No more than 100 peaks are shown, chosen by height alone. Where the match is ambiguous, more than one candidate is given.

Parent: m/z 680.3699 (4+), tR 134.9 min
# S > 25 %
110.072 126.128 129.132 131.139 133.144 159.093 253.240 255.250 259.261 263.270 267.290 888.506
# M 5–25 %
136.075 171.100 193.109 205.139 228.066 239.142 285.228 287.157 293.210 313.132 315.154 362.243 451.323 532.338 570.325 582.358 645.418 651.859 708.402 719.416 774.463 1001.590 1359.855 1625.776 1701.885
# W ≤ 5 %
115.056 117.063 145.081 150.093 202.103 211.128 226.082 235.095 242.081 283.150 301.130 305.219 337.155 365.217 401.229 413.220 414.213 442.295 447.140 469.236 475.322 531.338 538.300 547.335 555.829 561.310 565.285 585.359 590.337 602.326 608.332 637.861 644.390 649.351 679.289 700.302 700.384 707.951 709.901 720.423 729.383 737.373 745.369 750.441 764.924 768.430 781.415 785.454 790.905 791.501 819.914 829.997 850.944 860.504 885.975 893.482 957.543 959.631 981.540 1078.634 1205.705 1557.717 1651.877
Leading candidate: (+304.21)-GIGIENIHYLNDGLWHMK(+304.21), probability 99%
Molecular formula: C112[13C]14H194N28[15N]4O32S | Monoisotopic mass: 2717.4609 Da | Matched intensity: 46% | Bond coverage: 13 of 17 | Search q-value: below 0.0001
Fragment matches: 131.14 [tag reporter], 110.07 [H immonium], 129.13 [tag reporter], 133.14 [tag reporter], 126.13 [tag reporter], 159.09 [W immonium], 888.51 [b6], 532.34 [b3], 1001.59 [b7], 582.36 [y2], 645.42 [b4], 719.42 [y3], 774.46 [b5], 136.08 [Y immonium], 451.32 [y1], 414.21 [int IHY], 475.32 [b2], 561.31 [b8-NH3++], 700.38 [y9-H2O++], 850.94 [b13++], 764.92 [b11++], 790.91 [y10++], 720.42 [y3 iso1], 538.30 [y6++]

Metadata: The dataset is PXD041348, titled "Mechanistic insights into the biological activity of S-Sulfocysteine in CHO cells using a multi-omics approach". Organism: Cricetulus griseus. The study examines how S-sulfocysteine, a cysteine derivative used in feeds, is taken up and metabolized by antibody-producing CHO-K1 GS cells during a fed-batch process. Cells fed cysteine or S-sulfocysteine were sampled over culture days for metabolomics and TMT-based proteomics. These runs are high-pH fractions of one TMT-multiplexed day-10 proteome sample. Experimental condition: run type: fraction series; strain: CHO-K1 GS; material: cells; extract: tryptic peptides, high pH reversed-phase fraction; fraction: fraction 4. The proteins had been digested by trypsin. Tandem mass spectra were obtained on timsTOF Pro.